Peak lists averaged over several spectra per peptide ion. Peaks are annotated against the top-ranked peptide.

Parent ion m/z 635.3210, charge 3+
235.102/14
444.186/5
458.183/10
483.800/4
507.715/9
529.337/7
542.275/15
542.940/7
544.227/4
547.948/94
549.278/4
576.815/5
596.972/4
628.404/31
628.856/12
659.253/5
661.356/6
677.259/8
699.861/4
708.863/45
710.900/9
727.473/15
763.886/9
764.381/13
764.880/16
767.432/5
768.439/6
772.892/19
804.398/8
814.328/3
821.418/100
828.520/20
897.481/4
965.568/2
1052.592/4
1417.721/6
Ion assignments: y4 = 529.34, y5 = 628.40, y6 = 727.47, y7 = 828.52, y8 = 965.57, y11^2 = 628.86, y12^2 = 708.86, y13^2 = 772.89, y14^2 = 821.42, y14^3 = 547.95, y15^3 = 596.97, y12-18^2 = 699.86, y13-18^2 = 763.89, y13-17^2 = 764.38, a2 = 235.10, PQC[Carbamidomethyl]GFS internal = 677.26, y13-17^2 13C = 764.88
First choice: DFPQC[Carbamidomethyl]GFSHTVVQILR
Probability: 99%
Also possible: none
Mods: carbamidomethylation on C5
Backbone bonds with an ion: 10 of 15
Order not fixed by the main ion series: G6-S8, Q13-R16

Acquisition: Organism: Zea mays. Fragment ions were generated by CID.